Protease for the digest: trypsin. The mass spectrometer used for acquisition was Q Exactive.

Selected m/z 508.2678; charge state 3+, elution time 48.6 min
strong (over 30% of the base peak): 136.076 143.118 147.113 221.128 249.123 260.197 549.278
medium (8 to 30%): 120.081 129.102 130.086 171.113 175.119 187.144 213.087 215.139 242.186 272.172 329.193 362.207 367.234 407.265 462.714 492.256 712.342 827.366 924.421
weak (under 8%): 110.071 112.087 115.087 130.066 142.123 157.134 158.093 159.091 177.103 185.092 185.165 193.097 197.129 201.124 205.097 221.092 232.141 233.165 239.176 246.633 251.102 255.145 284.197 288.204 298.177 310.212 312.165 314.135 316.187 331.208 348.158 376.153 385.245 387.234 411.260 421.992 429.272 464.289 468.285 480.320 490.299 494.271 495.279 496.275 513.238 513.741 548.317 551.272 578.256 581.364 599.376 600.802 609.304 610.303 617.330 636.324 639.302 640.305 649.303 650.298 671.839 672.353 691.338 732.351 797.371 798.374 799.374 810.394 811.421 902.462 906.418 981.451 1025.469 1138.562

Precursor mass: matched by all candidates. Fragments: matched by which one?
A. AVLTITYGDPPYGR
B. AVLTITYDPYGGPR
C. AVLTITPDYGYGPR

C.

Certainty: 0.99
Peak assignments: {"175.119": "y1", "272.172": "y2", "329.193": "y3", "492.256": "y4", "246.633": "y4++", "549.278": "y5", "712.342": "y6", "827.366": "y7", "924.421": "y8", "462.714": "y8++", "1025.469": "y9", "513.238": "y9++", "1138.562": "y10", "171.113": "b2", "284.197": "b3", "385.245": "b4", "599.376": "b6", "158.093": "y1-NH3", "255.145": "y2-NH3", "312.165": "y3-NH3", "348.158": "y6-NH3++", "906.418": "y8-H2O", "367.234": "b4-H2O", "480.320": "b5-H2O", "581.364": "b6-H2O", "143.118": "a2", "298.177": "internal TIT-H2O", "314.135": "internal TPD", "316.187": "internal TIT", "376.153": "internal PDY", "429.272": "internal LTIT", "112.087": "R-NH3 immonium", "136.076": "Y immonium", "513.741": "y9++ M+1"}